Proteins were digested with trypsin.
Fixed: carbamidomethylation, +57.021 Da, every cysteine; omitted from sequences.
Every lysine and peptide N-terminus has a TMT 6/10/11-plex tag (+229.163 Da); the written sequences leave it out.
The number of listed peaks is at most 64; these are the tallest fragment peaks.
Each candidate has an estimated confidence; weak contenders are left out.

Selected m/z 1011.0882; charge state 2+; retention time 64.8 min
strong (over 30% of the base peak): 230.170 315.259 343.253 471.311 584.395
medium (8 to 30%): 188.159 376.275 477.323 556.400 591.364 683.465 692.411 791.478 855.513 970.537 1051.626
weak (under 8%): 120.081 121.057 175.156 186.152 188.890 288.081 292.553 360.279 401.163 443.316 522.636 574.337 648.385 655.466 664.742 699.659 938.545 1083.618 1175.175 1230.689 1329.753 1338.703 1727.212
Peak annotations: 376.275: y1+ | 477.323: y2+ | 591.364: y3+ | 692.411: y4+ | 791.478: y5+ | 938.545: y6+ | 1051.626: y7+ | 1338.703: y10+ | 343.253: b1+ | 471.311: b2+ | 584.395: b3+ | 683.465: b4+ | 855.513: b6+ | 970.537: b7+ | 1083.618: b8+ | 1230.689: b9+ | 1329.753: b10+ | 574.337: y3-NH3+ | 315.259: a1+ | 443.316: a2+ | 556.400: a3+ | 655.466: a4+ | 288.081: GDD internal | 401.163: GDDL internal | 120.081: imm F | 230.170: cleaved tag
Proposed sequence: IQLVGDDLFVTNTK [99%]
Mods: only the fixed ones; Molecular formula: C86[13C]8H155N19[15N]2O27; Calculated mass: 2020.1610 Da; Share of listed intensity explained: 91%; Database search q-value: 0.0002; Neutral mass: 2020.162 Da